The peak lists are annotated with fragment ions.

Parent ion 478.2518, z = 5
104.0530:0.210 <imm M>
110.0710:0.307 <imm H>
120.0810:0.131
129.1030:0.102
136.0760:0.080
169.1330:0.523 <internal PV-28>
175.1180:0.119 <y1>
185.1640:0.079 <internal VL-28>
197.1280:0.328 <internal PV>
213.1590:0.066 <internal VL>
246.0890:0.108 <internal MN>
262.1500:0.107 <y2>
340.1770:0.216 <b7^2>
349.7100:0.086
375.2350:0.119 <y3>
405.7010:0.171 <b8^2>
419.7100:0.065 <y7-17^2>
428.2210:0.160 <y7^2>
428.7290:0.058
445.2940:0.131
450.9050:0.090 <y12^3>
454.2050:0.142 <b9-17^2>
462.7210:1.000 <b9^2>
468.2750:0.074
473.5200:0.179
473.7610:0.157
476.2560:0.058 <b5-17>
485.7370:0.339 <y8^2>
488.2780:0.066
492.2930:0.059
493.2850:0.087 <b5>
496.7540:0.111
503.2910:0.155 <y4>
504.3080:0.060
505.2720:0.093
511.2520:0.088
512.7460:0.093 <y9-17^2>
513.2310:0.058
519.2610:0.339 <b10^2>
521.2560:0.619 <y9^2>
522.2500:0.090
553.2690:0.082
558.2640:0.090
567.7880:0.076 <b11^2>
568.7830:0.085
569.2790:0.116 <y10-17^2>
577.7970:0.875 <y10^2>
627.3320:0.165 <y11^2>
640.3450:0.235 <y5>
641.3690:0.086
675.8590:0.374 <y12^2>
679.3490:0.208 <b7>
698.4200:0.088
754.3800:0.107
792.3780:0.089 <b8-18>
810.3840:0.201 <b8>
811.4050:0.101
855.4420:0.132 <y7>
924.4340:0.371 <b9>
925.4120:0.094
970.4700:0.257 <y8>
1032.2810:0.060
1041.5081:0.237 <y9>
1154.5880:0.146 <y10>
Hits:
1. KHGGLGEMNIPVLADTNHQISR (0.99)
Chemical formula: C101H167N33O32S
Monoisotopic mass: 2386.2176 Da
Precursor error: +2.1 ppm
Intensity explained: 79%
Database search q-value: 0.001
Measured neutral mass: 2386.223 Da

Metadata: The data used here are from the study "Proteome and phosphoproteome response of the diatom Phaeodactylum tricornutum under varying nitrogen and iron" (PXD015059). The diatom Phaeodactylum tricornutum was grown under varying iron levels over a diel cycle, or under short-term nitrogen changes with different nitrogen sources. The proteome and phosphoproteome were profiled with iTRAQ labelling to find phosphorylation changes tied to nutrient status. The sample: organism: Phaeodactylum tricornutum; material: cells. enzyme=trypsin. Which instrument? LTQ Orbitrap Velos.